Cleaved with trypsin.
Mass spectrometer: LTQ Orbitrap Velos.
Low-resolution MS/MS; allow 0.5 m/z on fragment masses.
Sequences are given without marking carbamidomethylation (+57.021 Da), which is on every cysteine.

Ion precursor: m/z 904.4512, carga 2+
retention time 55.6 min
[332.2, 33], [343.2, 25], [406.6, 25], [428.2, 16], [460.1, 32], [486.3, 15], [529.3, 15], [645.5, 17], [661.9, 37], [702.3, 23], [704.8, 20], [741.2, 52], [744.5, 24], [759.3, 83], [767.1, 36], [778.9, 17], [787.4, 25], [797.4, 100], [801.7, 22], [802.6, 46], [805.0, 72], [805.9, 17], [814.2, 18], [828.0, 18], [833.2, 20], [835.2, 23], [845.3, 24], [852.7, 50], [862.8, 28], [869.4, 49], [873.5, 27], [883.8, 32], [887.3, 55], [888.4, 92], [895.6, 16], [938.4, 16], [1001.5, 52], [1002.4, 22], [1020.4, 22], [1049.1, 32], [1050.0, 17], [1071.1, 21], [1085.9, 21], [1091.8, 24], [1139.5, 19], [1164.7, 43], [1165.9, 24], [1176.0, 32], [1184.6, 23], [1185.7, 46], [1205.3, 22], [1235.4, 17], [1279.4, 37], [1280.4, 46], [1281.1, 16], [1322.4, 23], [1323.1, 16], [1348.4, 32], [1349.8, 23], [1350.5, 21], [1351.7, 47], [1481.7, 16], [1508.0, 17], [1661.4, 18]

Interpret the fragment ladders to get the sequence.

The precursor's neutral mass is 1806.888 Da, given m/z 904.4512 and charge 2+.

y series, read from the C-terminus, starting from water plus a proton (19.018):
y? 332.2: +313.2 = an unread stretch
y? 460.1: +127.9 = K/Q
y? 759.3: +299.2 = maybe L/I + W; order not shown
y? 888.4: +129.1 = E
y? 1001.5: +113.1 = L/I
y? 1164.7: +163.2 = Y
y? 1279.4: +114.7 = D
y? 1350.5: +71.1 = A
Delta mass, final y ion to intact peptide (MH+): 457.4 = an unread stretch

The b series is read from the N-terminus and starts from a proton (1.007):
b? 529.3: +528.3 = an unread stretch
b? 1049.1: +519.8 = an unread stretch
b? 1235.4: +186.3 = W
b? 1348.4: +113.0 = L/I
b? 1661.4: +313.0 = an unread stretch
Gap between the last b ion and the whole peptide (MH+, less water): 128.5 = K/Q

b 1661.4 plus y 332.2 differs from the neutral mass plus two protons by 184.7 = maybe A + N, or G + K/Q; order not shown

These steps get as far as <457.4>ADYLEWL(K/Q)<184.7>(K/Q), leaving the gaps open. Mass does not tell L from I, so L stands for either.

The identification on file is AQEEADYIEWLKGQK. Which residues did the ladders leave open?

- AQEE: calculated 457.181, observed 457.4
- GQ: calculated 185.080, observed 184.7
The peptide's calculated mass is 1806.879 Da.

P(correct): 99%
Interpreted peaks:
888.4 y7
759.3 y6
805.0 y13++
741.2 y6-H2O
1001.5 y8
869.4 y14++
1164.7 y9
1279.4 y10
332.2 y3
460.1 y4
1049.1 b9
1348.4 b11
1002.4 y8 iso1
1350.5 y11
1661.4 b14
1235.4 b10
1050.0 b9 iso1
895.6 precursor-H2O++
529.3 b5